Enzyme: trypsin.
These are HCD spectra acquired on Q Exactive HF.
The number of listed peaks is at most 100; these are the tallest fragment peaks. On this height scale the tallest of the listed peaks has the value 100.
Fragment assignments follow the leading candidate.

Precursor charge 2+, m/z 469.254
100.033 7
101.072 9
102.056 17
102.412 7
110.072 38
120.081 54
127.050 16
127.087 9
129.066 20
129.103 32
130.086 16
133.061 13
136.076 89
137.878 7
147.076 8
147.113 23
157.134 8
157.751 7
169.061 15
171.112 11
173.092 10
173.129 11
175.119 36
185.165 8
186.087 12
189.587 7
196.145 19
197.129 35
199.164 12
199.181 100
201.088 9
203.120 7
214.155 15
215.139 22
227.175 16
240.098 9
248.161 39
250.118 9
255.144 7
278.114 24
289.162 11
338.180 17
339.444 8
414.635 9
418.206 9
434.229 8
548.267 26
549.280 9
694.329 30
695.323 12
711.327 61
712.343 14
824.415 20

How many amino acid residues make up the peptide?
The peptide is 8 residues long.

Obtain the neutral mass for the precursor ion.
936.493 Da, the result of (m/z minus 1.00728) times 2.

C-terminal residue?
That is lysine (K).

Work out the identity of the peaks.
y1 (147.113), y2 (248.161), y4 (434.229), y5 (548.267), y6 (711.327), y7 (824.415), b2 (227.175), y1-H2O (129.103), y1-NH3 (130.086), a2 (199.181), imm Y (136.076)

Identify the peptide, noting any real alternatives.
LIYNADTK [99%]

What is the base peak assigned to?
The ion a2 gives the peak at m/z 199.181; it corresponds to the first 2 residues (LI), charge 1+, minus CO.

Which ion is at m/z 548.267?
You are looking at y5 at m/z 548.267, which corresponds to the last 5 residues (NADTK), charge 1+.